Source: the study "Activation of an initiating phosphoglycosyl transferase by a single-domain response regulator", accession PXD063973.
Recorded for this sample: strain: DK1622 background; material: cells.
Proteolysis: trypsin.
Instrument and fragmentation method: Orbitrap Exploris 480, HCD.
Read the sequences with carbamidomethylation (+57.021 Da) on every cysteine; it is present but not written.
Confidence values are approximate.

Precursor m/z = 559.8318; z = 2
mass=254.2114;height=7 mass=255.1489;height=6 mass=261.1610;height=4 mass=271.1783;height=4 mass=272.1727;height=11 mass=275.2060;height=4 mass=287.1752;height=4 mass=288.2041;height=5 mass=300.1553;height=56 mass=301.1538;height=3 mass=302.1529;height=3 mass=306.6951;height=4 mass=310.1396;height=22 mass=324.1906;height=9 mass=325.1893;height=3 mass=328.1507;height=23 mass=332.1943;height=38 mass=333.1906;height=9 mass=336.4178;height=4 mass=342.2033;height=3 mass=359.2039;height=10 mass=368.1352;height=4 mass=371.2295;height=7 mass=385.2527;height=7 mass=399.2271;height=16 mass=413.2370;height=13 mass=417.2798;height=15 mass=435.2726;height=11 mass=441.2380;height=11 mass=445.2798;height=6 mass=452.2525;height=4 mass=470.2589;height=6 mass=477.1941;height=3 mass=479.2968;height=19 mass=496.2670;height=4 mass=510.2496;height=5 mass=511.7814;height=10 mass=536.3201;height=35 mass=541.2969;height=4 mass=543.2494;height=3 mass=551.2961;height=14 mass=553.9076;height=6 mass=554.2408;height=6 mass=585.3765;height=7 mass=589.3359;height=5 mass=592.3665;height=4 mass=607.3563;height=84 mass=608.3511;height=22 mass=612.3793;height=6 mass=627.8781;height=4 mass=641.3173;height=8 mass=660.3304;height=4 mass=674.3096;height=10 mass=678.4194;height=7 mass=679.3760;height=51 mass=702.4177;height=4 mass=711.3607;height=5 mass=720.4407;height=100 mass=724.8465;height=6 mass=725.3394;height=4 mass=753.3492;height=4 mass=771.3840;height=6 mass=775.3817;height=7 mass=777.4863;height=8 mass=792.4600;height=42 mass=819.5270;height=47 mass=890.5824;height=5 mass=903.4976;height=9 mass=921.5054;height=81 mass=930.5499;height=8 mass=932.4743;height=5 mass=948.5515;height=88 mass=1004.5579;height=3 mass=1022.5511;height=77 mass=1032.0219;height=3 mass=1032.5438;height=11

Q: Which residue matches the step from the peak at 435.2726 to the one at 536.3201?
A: The residue matching the gap of 101.0475 is threonine (T), residue mass 101.0477.

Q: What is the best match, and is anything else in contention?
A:
- AVEVLATFLR | 0.99

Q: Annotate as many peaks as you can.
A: 271.1783 = y2-NH3; 288.2041 = y2; 300.1553 = b3; 324.1906 = int. EVL-H2O; 342.2033 = int. EVL; 371.2295 = a4; 399.2271 = b4; 413.2370 = int. EVLA; 435.2726 = y3; 536.3201 = y4; 607.3563 = y5; 720.4407 = y6; 930.5499 = y8-H2O; 948.5515 = y8

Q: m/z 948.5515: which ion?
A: Assignment for m/z 948.5515: y8, i.e. the last 8 residues (EVLATFLR), charge 1+.

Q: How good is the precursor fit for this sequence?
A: m/z calculated: 559.8320. Resulting error: -0.4 ppm.

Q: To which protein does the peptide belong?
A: WD domain G-beta repeat/PBS lyase HEAT-like repeat protein (MXAN_0142, Q1DFZ8), residues 1456 to 1465.